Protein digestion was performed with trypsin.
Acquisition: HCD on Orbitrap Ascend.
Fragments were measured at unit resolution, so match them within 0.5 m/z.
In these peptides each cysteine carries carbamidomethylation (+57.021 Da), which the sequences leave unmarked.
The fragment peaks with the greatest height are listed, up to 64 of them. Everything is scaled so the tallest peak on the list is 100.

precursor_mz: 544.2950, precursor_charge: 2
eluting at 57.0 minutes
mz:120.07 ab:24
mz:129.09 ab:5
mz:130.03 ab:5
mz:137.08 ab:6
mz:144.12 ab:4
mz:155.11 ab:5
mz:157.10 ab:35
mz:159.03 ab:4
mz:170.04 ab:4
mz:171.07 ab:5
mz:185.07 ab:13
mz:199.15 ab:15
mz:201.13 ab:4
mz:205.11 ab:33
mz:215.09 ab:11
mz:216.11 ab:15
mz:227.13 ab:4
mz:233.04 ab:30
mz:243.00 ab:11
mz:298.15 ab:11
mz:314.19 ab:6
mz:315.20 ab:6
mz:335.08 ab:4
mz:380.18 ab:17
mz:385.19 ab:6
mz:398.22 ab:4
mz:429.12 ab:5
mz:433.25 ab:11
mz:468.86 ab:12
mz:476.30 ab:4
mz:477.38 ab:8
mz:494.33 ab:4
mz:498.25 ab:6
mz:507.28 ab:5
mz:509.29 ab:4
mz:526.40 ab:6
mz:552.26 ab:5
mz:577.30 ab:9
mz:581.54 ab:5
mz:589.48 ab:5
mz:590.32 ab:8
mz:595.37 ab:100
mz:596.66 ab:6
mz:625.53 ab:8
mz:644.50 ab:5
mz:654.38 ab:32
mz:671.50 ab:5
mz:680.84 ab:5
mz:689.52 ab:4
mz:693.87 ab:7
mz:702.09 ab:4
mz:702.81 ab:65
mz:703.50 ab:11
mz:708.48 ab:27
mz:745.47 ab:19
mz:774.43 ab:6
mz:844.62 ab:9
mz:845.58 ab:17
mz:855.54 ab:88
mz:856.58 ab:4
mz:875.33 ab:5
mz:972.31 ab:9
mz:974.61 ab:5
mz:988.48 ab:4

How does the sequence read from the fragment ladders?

The uncharged mass of the precursor at m/z 544.2950 (2+) is 1086.575 Da.

y ladder, starting at 19.018 for water plus a proton, read from the C-terminus:
y 185.07: +166.05 = a gap that this step does not resolve
y 314.19: +129.12 = E
y 385.19: +71.00 = A
y 498.25: +113.06 = L/I
y 595.37: +97.12 = P
y 708.48: +113.11 = L/I
y 855.54: +147.06 = F
Final y -> MH+: 232.04 = a mass that would fit M + T

b series (read from the N-terminus; start 1.007, a proton):
b2 233.04: +232.03 = a mass that would fit M + T
b3 380.18: +147.14 = F
b5 590.32: +210.14 = a mass that would fit L/I + P
b6 703.50: +113.18 = L/I
b7 774.43: +70.93 = A
The last b ion falls 295.14 short of MH+ minus water, which corresponds to a gap that this step does not resolve

These steps get as far as [232.03]FLPLAE[166.05], leaving the gaps open. L stands for leucine or isoleucine, which have the same mass.

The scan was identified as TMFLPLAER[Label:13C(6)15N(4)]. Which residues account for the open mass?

232.03 Da is TM, whose residues add up to 232.088.
166.05 Da is R[Label:13C(6)15N(4)], whose residues add up to 166.109.
The peptide's calculated mass is 1086.577 Da.

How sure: near certain, 99%
Assigned peaks: 595.37 (y5), 855.54 (y7), 205.11 (a2), 233.04 (b2), 708.48 (y6), 120.07 (imm(F)), 380.18 (b3), 216.11 (b2-NH3), 185.07 (y1), 703.50 (b6), 298.15 (y5++), 215.09 (b2-H2O), 577.30 (y5-H2O), 590.32 (b5), 314.19 (y2), 385.19 (y3), 774.43 (b7), 498.25 (y4), 856.58 (y7 13C)